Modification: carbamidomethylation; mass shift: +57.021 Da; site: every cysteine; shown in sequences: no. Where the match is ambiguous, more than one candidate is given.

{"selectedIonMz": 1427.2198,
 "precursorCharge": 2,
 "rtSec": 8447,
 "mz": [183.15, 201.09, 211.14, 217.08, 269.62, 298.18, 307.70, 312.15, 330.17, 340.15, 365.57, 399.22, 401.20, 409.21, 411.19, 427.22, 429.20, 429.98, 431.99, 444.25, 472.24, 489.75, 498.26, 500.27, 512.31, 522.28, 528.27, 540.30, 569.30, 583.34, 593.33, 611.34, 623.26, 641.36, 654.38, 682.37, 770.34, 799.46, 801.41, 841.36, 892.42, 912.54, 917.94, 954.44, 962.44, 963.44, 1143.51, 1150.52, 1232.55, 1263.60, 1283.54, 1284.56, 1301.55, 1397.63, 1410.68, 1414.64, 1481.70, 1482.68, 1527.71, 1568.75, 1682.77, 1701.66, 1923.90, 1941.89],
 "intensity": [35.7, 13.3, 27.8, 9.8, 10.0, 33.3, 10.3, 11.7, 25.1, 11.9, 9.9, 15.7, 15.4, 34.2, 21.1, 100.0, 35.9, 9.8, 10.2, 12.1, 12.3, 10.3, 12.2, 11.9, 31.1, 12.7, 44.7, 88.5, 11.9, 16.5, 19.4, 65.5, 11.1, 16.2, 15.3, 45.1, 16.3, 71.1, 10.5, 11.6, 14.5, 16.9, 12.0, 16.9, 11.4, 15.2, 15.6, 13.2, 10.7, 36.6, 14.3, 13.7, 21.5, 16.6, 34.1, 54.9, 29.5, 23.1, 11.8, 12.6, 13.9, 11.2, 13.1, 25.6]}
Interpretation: EVEAVIPDHCIFASNTSALPISEIAAV
Posterior probability: 0.90
Molecular formula: C126H201N31O42S
Error: -0.5 ppm
Intensity explained: 54%
Bonds covered: 12 of 26
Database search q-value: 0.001
Organism: Homo sapiens
Observed mass: 2852.425 Da
Order not shown by the fragments: E1-A4, P7-C10, S17-A18, P20-V27
Marked peaks:
- internal PISE, 427.22
- internal PISEI, 540.30
- y8, 799.46
- internal PISEIA, 611.34
- b5, 528.27
- b11, 1263.60
- b4, 429.20
- b12, 1410.68
- internal PIS, 298.18
- b13, 1481.70
- b18, 1941.89
- a3, 330.17
- b4-H2O, 411.19
- y9, 912.54
- b6, 641.36
- internal VEAV, 399.22
- a4, 401.20
- b16++, 892.42
- b15, 1682.77
- b10, 1150.52
- b18-H2O, 1923.90
- b14, 1568.75
- b3-H2O, 340.15
- b18-H2O++, 962.44
- internal PDHCI, 623.26

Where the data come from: Sampled organism(s): Homo sapiens. Digested with trypsin. Instrument for these spectra: Orbitrap Fusion Lumos.